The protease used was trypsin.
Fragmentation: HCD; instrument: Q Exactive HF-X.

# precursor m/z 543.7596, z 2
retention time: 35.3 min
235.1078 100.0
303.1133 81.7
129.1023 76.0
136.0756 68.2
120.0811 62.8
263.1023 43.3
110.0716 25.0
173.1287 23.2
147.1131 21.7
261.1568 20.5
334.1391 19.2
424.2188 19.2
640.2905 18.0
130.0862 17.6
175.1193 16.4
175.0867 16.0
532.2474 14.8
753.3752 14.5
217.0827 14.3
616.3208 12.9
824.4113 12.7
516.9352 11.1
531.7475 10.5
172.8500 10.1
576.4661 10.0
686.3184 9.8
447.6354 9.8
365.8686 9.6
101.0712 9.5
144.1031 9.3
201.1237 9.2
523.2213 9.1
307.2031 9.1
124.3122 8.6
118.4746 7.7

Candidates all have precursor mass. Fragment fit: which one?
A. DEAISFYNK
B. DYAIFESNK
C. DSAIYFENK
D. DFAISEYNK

DFAISEYNK, labeled D.

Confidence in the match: 99%
Labelled peaks:
147.1131	y1
261.1568	y2
424.2188	y3
640.2905	y5
753.3752	y6
824.4113	y7
263.1023	b2
334.1391	b3
129.1023	y1-H2O
130.0862	y1-NH3
235.1078	a2
173.1287	internal IS-CO
201.1237	internal IS
217.0827	internal SE
120.0811	immonium F
136.0756	immonium Y